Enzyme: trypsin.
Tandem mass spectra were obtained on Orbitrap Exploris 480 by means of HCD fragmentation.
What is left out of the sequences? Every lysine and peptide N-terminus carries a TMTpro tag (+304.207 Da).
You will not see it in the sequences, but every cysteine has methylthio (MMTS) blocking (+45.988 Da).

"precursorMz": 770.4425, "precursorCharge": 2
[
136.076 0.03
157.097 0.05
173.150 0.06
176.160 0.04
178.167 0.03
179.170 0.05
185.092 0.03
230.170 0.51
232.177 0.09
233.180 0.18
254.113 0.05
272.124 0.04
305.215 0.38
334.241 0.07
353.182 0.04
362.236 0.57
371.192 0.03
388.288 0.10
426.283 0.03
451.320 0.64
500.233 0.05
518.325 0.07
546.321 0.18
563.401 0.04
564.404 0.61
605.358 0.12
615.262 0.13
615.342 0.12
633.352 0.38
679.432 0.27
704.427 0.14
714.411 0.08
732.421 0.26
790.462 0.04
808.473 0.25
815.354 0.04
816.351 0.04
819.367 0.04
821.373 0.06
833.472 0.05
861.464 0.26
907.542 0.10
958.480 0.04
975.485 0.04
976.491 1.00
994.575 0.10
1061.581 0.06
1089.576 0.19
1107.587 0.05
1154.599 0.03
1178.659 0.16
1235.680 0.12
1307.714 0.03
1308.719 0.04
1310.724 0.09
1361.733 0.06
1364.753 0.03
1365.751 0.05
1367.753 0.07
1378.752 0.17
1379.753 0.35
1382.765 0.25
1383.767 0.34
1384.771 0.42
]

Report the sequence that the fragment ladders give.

Taking the precursor at m/z 770.4425 with its charge of 2+, we get a neutral mass of 1538.870 Da.

y series, read from the C-terminus, starting from water plus a proton (19.018):
y1 451.320: +432.302 = K(+304.21)
y2 564.404: +113.084 = L/I
y3 679.432: +115.028 = D
y4 808.473: +129.041 = E
y5 907.542: +99.069 = V
y6 994.575: +87.033 = S
y8 1178.659: +184.084 = perhaps P + S (order unknown)
Subtract the last y ion from the whole peptide (MH+): 361.22 = G with the terminal +304.21

b-ion series, N-terminus onward, starting at 1.007 (a proton):
b1 362.236: +361.229 = G with the terminal +304.21
b3 546.321: +184.085 = perhaps P + S (order unknown)
b4 633.352: +87.031 = S
b5 732.421: +99.069 = V
b6 861.464: +129.043 = E
b7 976.491: +115.027 = D
b8 1089.576: +113.085 = L/I
MH+ less water exceeds the last b ion by 432.29, corresponding to K(+304.21)

Putting the steps together: G[184.085 Da]SVEDLK. This is not a full sequence. L is written for L/I.

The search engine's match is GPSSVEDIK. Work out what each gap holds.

184.085: PS, 184.085 by calculation
The peptide's calculated mass is 1538.880 Da.

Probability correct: 0.99
Fragment assignments: {"157.097": "internal PS-CO", "185.092": "internal PS", "254.113": "internal PSS-H2O", "272.124": "internal PSS", "305.215": "tag ion", "334.241": "a1", "362.236": "b1", "371.192": "internal PSSV", "451.320": "y1", "500.233": "internal PSSVE", "518.325": "a3", "546.321": "b3", "564.404": "y2", "605.358": "a4", "615.262": "internal PSSVED", "615.342": "b4-H2O", "633.352": "b4", "679.432": "y3", "704.427": "a5", "714.411": "b5-H2O", "732.421": "b5", "790.462": "y4-H2O", "808.473": "y4", "833.472": "a6", "861.464": "b6", "907.542": "y5", "958.480": "b7-H2O", "976.491": "b7", "994.575": "y6", "1061.581": "a8", "1089.576": "b8", "1178.659": "y8"}